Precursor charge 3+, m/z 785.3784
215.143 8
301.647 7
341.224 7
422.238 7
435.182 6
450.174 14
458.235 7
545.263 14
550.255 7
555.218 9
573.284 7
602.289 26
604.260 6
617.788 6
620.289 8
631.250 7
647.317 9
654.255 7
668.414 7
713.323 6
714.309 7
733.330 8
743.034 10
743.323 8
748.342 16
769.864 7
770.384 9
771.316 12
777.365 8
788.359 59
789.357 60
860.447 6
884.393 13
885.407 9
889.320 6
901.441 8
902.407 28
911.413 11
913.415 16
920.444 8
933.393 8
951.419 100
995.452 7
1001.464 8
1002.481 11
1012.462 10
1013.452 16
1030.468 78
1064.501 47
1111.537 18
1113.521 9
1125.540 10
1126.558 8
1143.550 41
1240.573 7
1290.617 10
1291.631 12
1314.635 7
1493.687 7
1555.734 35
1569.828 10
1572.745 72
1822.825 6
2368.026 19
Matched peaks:
- 458.235: y4
- 545.263: y5
- 602.289: y6
- 301.647: y6++
- 788.359: y8
- 951.419: y9
- 1064.501: y10
- 902.407: b7
- 1030.468: b8
- 1143.550: b9
- 1290.617: b10
- 713.323: y7-H2O
- 714.309: y7-NH3
- 771.316: b6-H2O
- 884.393: b7-H2O
- 1012.462: b8-H2O
- 1125.540: b9-H2O
- 789.357: y8 M+1
- 1291.631: b10 M+1
Proposed peptide: EIMDHYLQLFLYGEGSHSSK, probability 90%
Monoisotopic mass: 2353.1049 Da; Mass error: +3.6 ppm; Source protein: Fibrous sheath-interacting protein 2 (Fsip2, A2ARZ3); Location: 5245-5264; Neutral mass: 2353.113 Da; Residues whose order the peaks leave open: E1-L7, G13-E14, H17-K20

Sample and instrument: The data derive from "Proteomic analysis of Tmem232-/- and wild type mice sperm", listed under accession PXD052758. Species of origin: Mus musculus. Proteins were proteolysed with trypsin. Acquisition was done on timsTOF Pro. Note that fragments of known charge are reported as if singly charged.